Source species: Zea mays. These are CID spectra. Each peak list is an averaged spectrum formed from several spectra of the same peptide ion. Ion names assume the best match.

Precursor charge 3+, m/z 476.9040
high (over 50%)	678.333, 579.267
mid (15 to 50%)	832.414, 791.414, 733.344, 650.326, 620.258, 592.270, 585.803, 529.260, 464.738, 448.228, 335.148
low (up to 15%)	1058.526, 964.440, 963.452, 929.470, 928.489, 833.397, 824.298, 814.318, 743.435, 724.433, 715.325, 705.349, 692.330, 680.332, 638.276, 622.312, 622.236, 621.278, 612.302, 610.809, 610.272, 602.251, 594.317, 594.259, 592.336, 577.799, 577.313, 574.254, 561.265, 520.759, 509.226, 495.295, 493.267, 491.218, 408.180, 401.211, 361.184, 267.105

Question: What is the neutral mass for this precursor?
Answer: M = (m/z − 1.00728) × 3 = 1427.690 Da.

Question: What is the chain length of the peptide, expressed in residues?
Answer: Peptide length = 11 residues.

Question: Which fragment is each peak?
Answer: 335.148 -> y2, 448.228 -> y3, 579.267 -> y4, 678.333 -> y5, 791.414 -> y6, 928.489 -> y7, 464.738 -> y7²⁺, 529.260 -> y8²⁺, 585.803 -> y9²⁺, 650.326 -> y10²⁺, 638.276 -> b5, 561.265 -> y4-H2O, 520.759 -> y8-NH3²⁺, 620.258 -> b5-H2O, 733.344 -> b6-H2O, 832.414 -> b7-H2O, 963.452 -> b8-H2O, 610.272 -> a5, 267.105 -> int(EH), 493.267 -> int(LEHL), 509.226 -> int(ELEH), 964.440 -> b8-H2O 13C

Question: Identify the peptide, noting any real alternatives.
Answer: EELEHLVMLC[+57.0215]R
Certainty: 0.99

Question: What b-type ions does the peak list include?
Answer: b5.

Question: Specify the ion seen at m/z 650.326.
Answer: m/z 650.326 = y10²⁺; the last 10 residues (ELEHLVMLCR), charge 2+.

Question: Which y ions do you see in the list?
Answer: y2, y3, y4, y5, y6, y7, y8, y9 and y10.